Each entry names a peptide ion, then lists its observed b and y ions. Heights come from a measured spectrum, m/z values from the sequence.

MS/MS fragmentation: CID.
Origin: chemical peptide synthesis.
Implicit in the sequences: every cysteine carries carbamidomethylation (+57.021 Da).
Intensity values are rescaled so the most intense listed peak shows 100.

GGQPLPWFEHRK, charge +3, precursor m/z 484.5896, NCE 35
mz=147.113 | intensity=0.1 | ann=y1
mz=152.111 | intensity=0.1 | ann=y2^2+
mz=220.640 | intensity=0.1 | ann=y3^2+
mz=243.109 | intensity=6.1 | ann=b3
mz=285.161 | intensity=0.1 | ann=y4^2+
mz=303.214 | intensity=0.1 | ann=y2
mz=340.162 | intensity=0.2 | ann=b4
mz=358.696 | intensity=0.1 | ann=y5^2+
mz=440.273 | intensity=0.1 | ann=y3
mz=453.246 | intensity=0.3 | ann=b5
mz=500.262 | intensity=1.6 | ann=y7^2+
mz=550.298 | intensity=0.1 | ann=b6
mz=556.804 | intensity=0.7 | ann=y8^2+
mz=569.315 | intensity=0.1 | ann=y4
mz=575.277 | intensity=0.1 | ann=b10^2+
mz=605.330 | intensity=100.0 | ann=y9^2+
mz=653.328 | intensity=0.1 | ann=b11^2+
mz=669.359 | intensity=1.4 | ann=y10^2+
mz=716.384 | intensity=0.1 | ann=y5
mz=736.378 | intensity=0.1 | ann=b7
mz=883.446 | intensity=0.1 | ann=b8
mz=999.516 | intensity=0.1 | ann=y7
mz=1012.489 | intensity=0.1 | ann=b9

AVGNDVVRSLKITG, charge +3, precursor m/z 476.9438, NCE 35
mz=171.113 | intensity=7.1 | ann=b2
mz=177.087 | intensity=0.1 | ann=y2
mz=228.134 | intensity=0.5 | ann=b3
mz=266.179 | intensity=0.1 | ann=y5^2+
mz=290.171 | intensity=0.1 | ann=y3
mz=342.177 | intensity=0.5 | ann=b4
mz=387.745 | intensity=1.0 | ann=y7^2+
mz=406.225 | intensity=0.4 | ann=b8^2+
mz=418.266 | intensity=0.9 | ann=y4
mz=437.279 | intensity=1.1 | ann=y8^2+
mz=486.814 | intensity=1.4 | ann=y9^2+
mz=506.283 | intensity=0.2 | ann=b10^2+
mz=531.350 | intensity=0.1 | ann=y5
mz=544.327 | intensity=1.5 | ann=y10^2+
mz=556.273 | intensity=0.3 | ann=b6
mz=570.330 | intensity=0.4 | ann=b11^2+
mz=601.349 | intensity=2.9 | ann=y11^2+
mz=618.382 | intensity=0.6 | ann=y6
mz=626.872 | intensity=0.3 | ann=b12^2+
mz=629.859 | intensity=100.0 | ann=y12^2+
mz=677.396 | intensity=2.3 | ann=b13^2+
mz=679.394 | intensity=2.8 | ann=y13^2+
mz=811.442 | intensity=0.1 | ann=b8
mz=1011.558 | intensity=0.1 | ann=b10

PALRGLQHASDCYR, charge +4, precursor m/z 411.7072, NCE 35
mz=169.097 | intensity=6.1 | ann=b2
mz=175.119 | intensity=5.4 | ann=y1
mz=219.645 | intensity=2.4 | ann=b4^2+
mz=248.156 | intensity=1.4 | ann=b5^2+
mz=249.610 | intensity=5.3 | ann=y3^2+
mz=291.840 | intensity=30.1 | ann=b8^3+
mz=303.461 | intensity=1.3 | ann=y7^3+
mz=304.698 | intensity=1.7 | ann=b6^2+
mz=307.124 | intensity=4.7 | ann=y4^2+
mz=315.519 | intensity=20.2 | ann=b9^3+
mz=338.182 | intensity=23.7 | ann=y2
mz=344.530 | intensity=44.9 | ann=b10^3+
mz=346.147 | intensity=1.9 | ann=y8^3+
mz=350.640 | intensity=8.6 | ann=y5^2+
mz=368.727 | intensity=14.6 | ann=b7^2+
mz=386.158 | intensity=13.4 | ann=y6^2+
mz=402.849 | intensity=35.7 | ann=y10^3+
mz=436.216 | intensity=3.1 | ann=b12^3+
mz=437.256 | intensity=70.7 | ann=b8^2+
mz=438.282 | intensity=44.3 | ann=b4
mz=454.688 | intensity=6.4 | ann=y7^2+
mz=454.883 | intensity=6.4 | ann=y11^3+
mz=472.775 | intensity=9.0 | ann=b9^2+
mz=490.570 | intensity=2.4 | ann=b13^3+
mz=492.577 | intensity=42.7 | ann=y12^3+
mz=498.213 | intensity=30.9 | ann=y3
mz=516.256 | intensity=100.0 | ann=y13^3+
mz=516.291 | intensity=100.0 | ann=b10^2+
mz=518.717 | intensity=3.2 | ann=y8^2+
mz=573.804 | intensity=9.7 | ann=b11^2+
mz=575.259 | intensity=4.1 | ann=y9^2+
mz=603.770 | intensity=1.4 | ann=y10^2+
mz=608.388 | intensity=5.4 | ann=b6
mz=613.240 | intensity=33.2 | ann=y4
mz=653.820 | intensity=3.5 | ann=b12^2+
mz=681.820 | intensity=0.1 | ann=y11^2+
mz=700.272 | intensity=49.1 | ann=y5
mz=735.351 | intensity=1.1 | ann=b13^2+
mz=736.446 | intensity=16.3 | ann=b7
mz=738.362 | intensity=2.0 | ann=y12^2+
mz=771.309 | intensity=9.4 | ann=y6
mz=873.505 | intensity=0.2 | ann=b8
mz=908.368 | intensity=0.7 | ann=y7

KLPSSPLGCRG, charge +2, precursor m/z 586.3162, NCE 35
mz=232.140 | intensity=0.3 | ann=y2
mz=242.186 | intensity=9.5 | ann=b2
mz=257.155 | intensity=0.1 | ann=b5^2+
mz=281.642 | intensity=0.3 | ann=y5^2+
mz=330.168 | intensity=2.6 | ann=y6^2+
mz=339.239 | intensity=0.4 | ann=b3
mz=362.224 | intensity=0.1 | ann=b7^2+
mz=373.684 | intensity=3.1 | ann=y7^2+
mz=392.171 | intensity=0.7 | ann=y3
mz=417.200 | intensity=0.3 | ann=y8^2+
mz=426.271 | intensity=0.7 | ann=b4
mz=449.193 | intensity=5.3 | ann=y4
mz=465.727 | intensity=87.0 | ann=y9^2+
mz=513.303 | intensity=4.4 | ann=b5
mz=522.269 | intensity=37.4 | ann=y10^2+
mz=548.800 | intensity=2.8 | ann=b10^2+
mz=562.277 | intensity=2.8 | ann=y5
mz=610.356 | intensity=0.2 | ann=b6
mz=659.329 | intensity=23.9 | ann=y6
mz=723.440 | intensity=0.7 | ann=b7
mz=746.361 | intensity=11.8 | ann=y7
mz=780.461 | intensity=0.2 | ann=b8
mz=833.393 | intensity=8.3 | ann=y8
mz=930.446 | intensity=100.0 | ann=y9
mz=940.492 | intensity=0.2 | ann=b9
mz=1043.530 | intensity=8.6 | ann=y10

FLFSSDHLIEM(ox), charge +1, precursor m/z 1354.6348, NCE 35
mz=408.180 | intensity=0.3 | ann=y3
mz=408.228 | intensity=0.3 | ann=b3
mz=495.260 | intensity=0.7 | ann=b4
mz=521.264 | intensity=1.0 | ann=y4
mz=582.292 | intensity=0.9 | ann=b5
mz=658.323 | intensity=11.8 | ann=y5
mz=697.319 | intensity=1.7 | ann=b6
mz=773.350 | intensity=3.4 | ann=y6
mz=834.378 | intensity=31.0 | ann=b7
mz=860.382 | intensity=2.7 | ann=y7
mz=947.414 | intensity=83.1 | ann=y8
mz=947.462 | intensity=83.1 | ann=b8
mz=1060.546 | intensity=88.6 | ann=b9
mz=1094.482 | intensity=6.9 | ann=y9
mz=1189.589 | intensity=100.0 | ann=b10
mz=1207.566 | intensity=2.3 | ann=y10